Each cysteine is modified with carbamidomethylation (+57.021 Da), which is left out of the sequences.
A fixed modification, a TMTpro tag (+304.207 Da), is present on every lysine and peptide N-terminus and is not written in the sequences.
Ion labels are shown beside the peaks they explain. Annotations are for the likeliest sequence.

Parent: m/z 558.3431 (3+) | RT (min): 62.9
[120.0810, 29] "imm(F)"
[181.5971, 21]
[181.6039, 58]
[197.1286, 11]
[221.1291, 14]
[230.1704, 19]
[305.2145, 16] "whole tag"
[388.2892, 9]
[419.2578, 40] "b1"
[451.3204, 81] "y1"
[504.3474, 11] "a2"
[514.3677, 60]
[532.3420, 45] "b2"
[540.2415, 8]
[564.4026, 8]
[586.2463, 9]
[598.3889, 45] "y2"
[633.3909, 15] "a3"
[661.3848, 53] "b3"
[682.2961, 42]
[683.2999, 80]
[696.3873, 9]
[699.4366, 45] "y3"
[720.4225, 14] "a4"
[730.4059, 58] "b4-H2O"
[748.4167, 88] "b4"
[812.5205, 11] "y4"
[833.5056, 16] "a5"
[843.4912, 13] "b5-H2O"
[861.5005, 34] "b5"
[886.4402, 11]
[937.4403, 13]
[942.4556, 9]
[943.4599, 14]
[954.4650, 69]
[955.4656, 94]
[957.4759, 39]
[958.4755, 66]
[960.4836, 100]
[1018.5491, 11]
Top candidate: NLESLITFK
Probability correct: 99%
Other contenders: none found
Monoisotopic mass: 1672.0057 Da
Explained intensity: 44%
Bond coverage: 8 of 8
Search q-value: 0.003
Protein: Nestin (Nes, Q6P5H2)
Position in protein: 649-657
Measured neutral mass: 1672.007 Da
Residues the ladder does not order: none

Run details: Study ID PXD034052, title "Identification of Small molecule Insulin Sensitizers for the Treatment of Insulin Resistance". Species of origin: Mus musculus. Experimental condition: multiplex: pooled TMTpro-16plex channels of mixed experimental conditions. The proteins underwent trypsin digestion. Instrument: Orbitrap Eclipse, HCD.